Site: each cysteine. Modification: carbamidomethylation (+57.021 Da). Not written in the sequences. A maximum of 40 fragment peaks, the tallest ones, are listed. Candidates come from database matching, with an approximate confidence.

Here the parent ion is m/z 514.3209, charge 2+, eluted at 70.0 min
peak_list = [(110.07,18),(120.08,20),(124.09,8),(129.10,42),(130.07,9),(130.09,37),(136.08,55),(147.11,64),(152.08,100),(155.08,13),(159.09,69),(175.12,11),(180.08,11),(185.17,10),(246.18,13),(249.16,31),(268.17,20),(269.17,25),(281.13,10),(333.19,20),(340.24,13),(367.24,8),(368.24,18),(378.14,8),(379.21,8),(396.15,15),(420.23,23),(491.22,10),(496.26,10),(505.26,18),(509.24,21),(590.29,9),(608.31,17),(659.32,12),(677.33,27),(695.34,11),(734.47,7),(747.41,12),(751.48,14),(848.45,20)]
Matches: {"YIQIHILK": 0.90}
Calculated monoisotopic mass: 1026.6226 Da
Error: +4.5 ppm
Backbone bonds with an ion: 2 of 7
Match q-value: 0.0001
Precursor neutral mass: 1026.627 Da
Order not shown by the fragments: Y1-I2, Q3-L7
Peak identities:
147.11 y1
751.48 y6
129.10 y1-H2O
130.09 y1-NH3
734.47 y6-NH3
249.16 a2
379.21 QIH internal
110.07 Imm-H
136.08 Imm-Y

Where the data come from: Sample: Bombyx mori. Conditions of this sample: material: whole animal; time: pupa, day 3 post-pupation; stage: pupa. Proteins were proteolysed with trypsin. Precursors were fragmented using HCD; instrument: Orbitrap Exploris 480.